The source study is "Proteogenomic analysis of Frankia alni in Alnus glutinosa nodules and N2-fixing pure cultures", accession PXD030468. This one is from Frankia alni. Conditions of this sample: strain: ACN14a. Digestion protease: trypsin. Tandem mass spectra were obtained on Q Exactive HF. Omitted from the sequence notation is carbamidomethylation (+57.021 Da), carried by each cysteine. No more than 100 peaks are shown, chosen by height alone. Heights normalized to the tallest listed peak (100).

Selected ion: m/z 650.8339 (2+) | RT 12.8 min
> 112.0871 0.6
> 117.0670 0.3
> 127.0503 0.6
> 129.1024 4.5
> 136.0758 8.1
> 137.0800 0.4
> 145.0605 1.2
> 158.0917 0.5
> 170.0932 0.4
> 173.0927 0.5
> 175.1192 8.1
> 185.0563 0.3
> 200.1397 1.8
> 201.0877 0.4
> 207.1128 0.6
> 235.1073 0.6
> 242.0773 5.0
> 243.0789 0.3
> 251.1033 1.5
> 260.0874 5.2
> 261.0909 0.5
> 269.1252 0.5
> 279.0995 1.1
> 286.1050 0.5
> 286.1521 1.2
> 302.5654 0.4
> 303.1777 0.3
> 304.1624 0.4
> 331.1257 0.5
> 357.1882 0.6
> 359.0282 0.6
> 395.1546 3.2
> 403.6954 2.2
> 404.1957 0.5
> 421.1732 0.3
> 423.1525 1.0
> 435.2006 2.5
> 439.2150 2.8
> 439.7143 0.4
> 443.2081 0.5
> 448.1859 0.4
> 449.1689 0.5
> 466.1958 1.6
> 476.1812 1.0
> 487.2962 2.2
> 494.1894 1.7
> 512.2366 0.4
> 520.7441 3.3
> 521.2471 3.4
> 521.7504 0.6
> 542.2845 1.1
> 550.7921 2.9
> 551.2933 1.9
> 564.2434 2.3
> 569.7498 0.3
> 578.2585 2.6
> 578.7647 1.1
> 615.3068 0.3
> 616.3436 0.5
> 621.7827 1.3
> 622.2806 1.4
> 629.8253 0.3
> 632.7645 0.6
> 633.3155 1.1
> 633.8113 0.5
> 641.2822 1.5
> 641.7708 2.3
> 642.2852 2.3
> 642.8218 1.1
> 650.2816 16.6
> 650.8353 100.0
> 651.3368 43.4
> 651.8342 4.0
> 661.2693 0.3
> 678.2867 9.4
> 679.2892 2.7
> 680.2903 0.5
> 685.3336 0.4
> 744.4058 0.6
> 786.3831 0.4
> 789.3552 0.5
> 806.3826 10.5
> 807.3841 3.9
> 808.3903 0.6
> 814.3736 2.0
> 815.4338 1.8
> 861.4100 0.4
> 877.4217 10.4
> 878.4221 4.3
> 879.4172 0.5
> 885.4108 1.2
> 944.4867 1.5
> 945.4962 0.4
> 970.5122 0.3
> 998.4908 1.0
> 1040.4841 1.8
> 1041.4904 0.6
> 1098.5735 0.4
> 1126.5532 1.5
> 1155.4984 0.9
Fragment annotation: parent²⁺ at 650.8353; parent²⁺ M+1 at 651.3368; y(1) at 175.1192; parent²⁺ M+2 at 651.8342; y(9)²⁺ at 550.7921; y(4) at 487.2962; b(7) at 814.3736; y(9)²⁺ M+1 at 551.2933; y(7) at 815.4338; y(8) at 944.4867; b(10) at 1126.5532; y(2)-NH3 at 286.1521; b(8) at 885.4108; y(9)-NH3²⁺ at 542.2845; b(9) at 998.4908; b(3) at 357.1882; imm R-NH3 at 112.0871; y(6) at 744.4058; y(5) at 616.3436; a(2) at 173.0927; y(1)-NH3 at 158.0917; b(8)²⁺ at 443.2081; y(8) M+1 at 945.4962; b(6) at 685.3336; b(2) at 201.0877; y(2) at 303.1777; y(10)²⁺ at 615.3068
Candidate: AEREAQEALQR 99%
PTMs: none; Formula: C52H89N19O20; Theoretical neutral mass: 1299.6531 Da; Backbone bonds with an ion: 10 of 10; Protein match: Small ribosomal subunit protein uS3 (rpsC, Q0RRR5); Residues: 211-221; Precursor neutral mass: 1299.653 Da